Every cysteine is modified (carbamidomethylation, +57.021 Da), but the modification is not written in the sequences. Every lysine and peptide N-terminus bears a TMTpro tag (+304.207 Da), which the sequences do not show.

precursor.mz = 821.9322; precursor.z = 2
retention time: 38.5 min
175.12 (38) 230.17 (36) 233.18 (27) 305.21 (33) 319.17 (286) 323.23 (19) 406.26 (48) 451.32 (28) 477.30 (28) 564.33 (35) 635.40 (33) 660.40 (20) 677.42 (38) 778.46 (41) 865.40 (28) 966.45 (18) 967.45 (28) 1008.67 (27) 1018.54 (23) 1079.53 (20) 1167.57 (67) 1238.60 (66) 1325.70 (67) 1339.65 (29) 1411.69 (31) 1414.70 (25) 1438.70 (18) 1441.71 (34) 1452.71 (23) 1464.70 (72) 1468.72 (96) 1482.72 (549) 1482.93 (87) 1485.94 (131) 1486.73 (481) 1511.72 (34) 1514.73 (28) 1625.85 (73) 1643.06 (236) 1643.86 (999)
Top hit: TASLTSASSVDGSR
P(correct): 90%
PTMs: only the fixed ones | Formula: C60[13C]7H116N18[15N]2O27 | Precursor mass error: +0.3 ppm | Intensity explained: 15% | Taxon: Rattus norvegicus | Observed mass: 1641.850 Da | Stretches of unproven order: S6-D11, G12-S13
Marked peaks:
175.12,y(1)
305.21,tag ion
319.17,y(3)
406.26,b(1)
477.30,b(2)
564.33,b(3)
677.42,b(4)
778.46,b(5)
865.40,y(9)
966.45,y(10)
1079.53,y(11)

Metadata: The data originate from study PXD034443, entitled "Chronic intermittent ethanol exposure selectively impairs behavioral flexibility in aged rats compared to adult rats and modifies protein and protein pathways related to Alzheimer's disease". Taxon: Rattus norvegicus. Conditions of this sample: material: hippocampus; time: aged (70 weeks old at start); tmt mix: ethanol gavage and water gavage rats; fraction: 21. Protease used: trypsin. The mass spectrometer used for acquisition was Q Exactive HF.